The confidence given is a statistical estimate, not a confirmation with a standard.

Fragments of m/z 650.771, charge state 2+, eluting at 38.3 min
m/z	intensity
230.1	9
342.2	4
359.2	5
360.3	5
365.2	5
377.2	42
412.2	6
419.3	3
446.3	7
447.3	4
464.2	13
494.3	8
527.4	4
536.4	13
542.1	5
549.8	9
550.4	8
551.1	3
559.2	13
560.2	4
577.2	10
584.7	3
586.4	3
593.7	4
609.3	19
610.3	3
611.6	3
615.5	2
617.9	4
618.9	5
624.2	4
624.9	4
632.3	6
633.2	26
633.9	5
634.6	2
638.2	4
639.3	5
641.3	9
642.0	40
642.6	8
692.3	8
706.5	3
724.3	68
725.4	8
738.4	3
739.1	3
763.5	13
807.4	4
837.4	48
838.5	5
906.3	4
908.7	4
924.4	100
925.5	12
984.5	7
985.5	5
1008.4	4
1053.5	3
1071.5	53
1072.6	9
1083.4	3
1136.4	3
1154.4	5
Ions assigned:
m/z 365.2: y_3 +M(ox)AK
m/z 494.3: y_4 +E
m/z 609.3: y_5 +D
m/z 724.3: y_6 +D
m/z 837.4: y_7 +L
m/z 419.3: y_7^2
m/z 924.4: y_8 +S
m/z 1071.5: y_9 +F
m/z 536.4: y_9^2
m/z 230.1: b_2 +ND
m/z 377.2: b_3 +F
m/z 464.2: b_4 +S
m/z 577.2: b_5 +L
m/z 692.3: b_6 +D
m/z 807.4: b_7 +D
m/z 1083.4: b_9 +EM(ox)
m/z 1154.4: b_10 +A
m/z 906.3: y_8-H2O
m/z 1053.5: y_9-H2O
m/z 359.2: b_3-H2O
m/z 446.3: b_4-H2O
m/z 559.2: b_5-H2O
m/z 1136.4: b_10-H2O
m/z 642.0: precursor-H2O^2
m/z 610.3: y_5 13C
m/z 725.4: y_6 13C
m/z 838.5: y_7 13C
m/z 925.5: y_8 13C
m/z 1072.6: y_9 13C
Possible peptides:
1. NDFSLDDEM(ox)AK: 99%
Mods: oxidation on M9
Elemental formula: C53H81N13O23S
Bond coverage: 9 of 10

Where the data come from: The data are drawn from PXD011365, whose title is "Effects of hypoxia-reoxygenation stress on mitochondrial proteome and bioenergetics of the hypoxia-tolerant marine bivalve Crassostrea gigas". The sample derives from Magallana gigas. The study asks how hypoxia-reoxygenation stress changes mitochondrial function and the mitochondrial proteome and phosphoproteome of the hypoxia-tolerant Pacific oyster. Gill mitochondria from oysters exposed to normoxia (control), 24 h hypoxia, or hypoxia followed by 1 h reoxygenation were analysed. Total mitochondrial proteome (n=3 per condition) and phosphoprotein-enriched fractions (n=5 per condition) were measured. Sample details: material: gill mitochondria. The digestion used trypsin. The peptide ions were fragmented by CID. Fragment masses are of low resolution, good to about 0.5 m/z.